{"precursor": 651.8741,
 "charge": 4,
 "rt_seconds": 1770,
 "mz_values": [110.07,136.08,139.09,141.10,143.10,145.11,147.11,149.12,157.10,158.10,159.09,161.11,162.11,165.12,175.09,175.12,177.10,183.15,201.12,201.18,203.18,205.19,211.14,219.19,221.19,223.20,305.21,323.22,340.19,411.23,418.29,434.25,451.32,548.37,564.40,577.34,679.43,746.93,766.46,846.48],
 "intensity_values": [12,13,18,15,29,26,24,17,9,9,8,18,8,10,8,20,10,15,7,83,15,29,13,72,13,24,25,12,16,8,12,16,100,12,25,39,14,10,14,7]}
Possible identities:
#1 [+304.2054]-ETWK[+304.2054]PLEAAGFSDLK[+304.2054] (very strong)
Calculated mass: 2603.4727 Da; Error: -2.1 ppm; Explained intensity: 34%; Bonds covered: 8 of 14; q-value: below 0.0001; Protein match: Thiol methyltransferase 1A (A0A3Q1FMX8); Protein positions: 206-220; Precursor neutral mass: 2603.467 Da
Fragment assignments: [(451.32, "y1"), (564.40, "y2"), (679.43, "y3"), (766.46, "y4"), (434.25, "b1"), (577.34, "b4²⁺"), (746.93, "b7²⁺"), (846.48, "b10²⁺"), (340.19, "internal PLE"), (411.23, "internal PLEA"), (159.09, "imm(W)"), (305.21, "cleaved tag")]

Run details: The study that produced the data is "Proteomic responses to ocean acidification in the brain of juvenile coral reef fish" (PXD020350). The sample derives from Acanthochromis polyacanthus. Whole brain proteins from AllPrep flow-through, acetone precipitated, urea lysis, trypsin digestion, Sep-Pak desalting, iTRAQ 8-plex labelling of pooled samples, SCX fractionation into 15 fractions, nanoLC-MS/MS on Q Exactive HF, positive mode, top-10 HCD, three technical replicates. Sample details: material: whole brain; time: juvenile, 5 weeks old; extract: protein, tryptic peptides, SCX fractionated; mixed channels: control and elevated CO2 (short-term, long-term, inter-generational) for sensitive and tolerant parental phenotypes. Protease: trypsin. Analysis was carried out on Q Exactive HF.